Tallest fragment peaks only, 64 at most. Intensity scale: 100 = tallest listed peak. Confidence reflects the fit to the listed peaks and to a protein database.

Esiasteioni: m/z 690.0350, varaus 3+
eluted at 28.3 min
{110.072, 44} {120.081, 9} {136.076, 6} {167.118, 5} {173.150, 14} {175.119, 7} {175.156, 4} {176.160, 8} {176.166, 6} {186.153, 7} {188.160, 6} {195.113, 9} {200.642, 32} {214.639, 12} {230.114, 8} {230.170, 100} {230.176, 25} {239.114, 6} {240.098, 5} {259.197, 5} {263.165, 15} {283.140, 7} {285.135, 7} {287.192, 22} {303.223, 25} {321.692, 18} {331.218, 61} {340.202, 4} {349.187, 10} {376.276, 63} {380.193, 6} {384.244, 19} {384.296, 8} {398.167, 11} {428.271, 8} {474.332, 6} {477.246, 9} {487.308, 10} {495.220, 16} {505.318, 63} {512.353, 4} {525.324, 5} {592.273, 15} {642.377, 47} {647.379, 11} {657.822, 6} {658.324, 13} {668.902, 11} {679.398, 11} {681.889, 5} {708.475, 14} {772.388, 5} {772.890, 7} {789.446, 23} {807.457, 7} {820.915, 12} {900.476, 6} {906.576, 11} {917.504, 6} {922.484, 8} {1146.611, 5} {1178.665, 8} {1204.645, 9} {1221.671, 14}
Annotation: 230.17 = cleaved tag; 376.28 = y1; 505.32 = y2; 331.22 = b1; 642.38 = y3; 110.07 = immonium H; 303.22 = a1; 789.45 = y4; 321.69 = y3++; 495.22 = internal PPGQD; 592.27 = internal PPPGQD; 820.92 = y12++; 679.40 = b5; 398.17 = internal PGQD; 349.19 = internal PPPG; 487.31 = y2-H2O; 120.08 = immonium F; 477.25 = internal PPPGQ; 195.11 = internal PP; 922.48 = b7; 230.11 = internal TQ; 428.27 = b2; 807.46 = b6; 285.14 = internal FH; 772.89 = y11++ isotope; 283.14 = internal PGQ; 380.19 = internal PPGQ; 917.50 = y5; 900.48 = y5-NH3; 525.32 = b3; 167.12 = internal PP-CO; 1146.61 = y7; 772.39 = y11++
ID: [TMT6plex]-TPPPGQDTQQFHEK[TMT6plex]
Probability correct: 0.99
Alternatives: -
Modified residues: a TMT 6/10/11-plex tag on the N-terminus and a TMT 6/10/11-plex tag on K14; Molecular formula: C86[13C]8H144N22[15N]2O28; Error: +2.0 ppm; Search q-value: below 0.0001; Protein match: A-kinase anchor protein 13 (AKAP13, Q12802); Neutral mass: 2067.083 Da; Stretches of unproven order: P4-G5, T8-Q9

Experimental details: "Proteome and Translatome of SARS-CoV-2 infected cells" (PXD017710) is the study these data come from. The analysed material came from Homo sapiens. Experimental condition: run type: fraction series; material: cells; fraction: 3. Proteolysis was carried out with trypsin. Note that the data were acquired on Q Exactive HF with HCD fragmentation.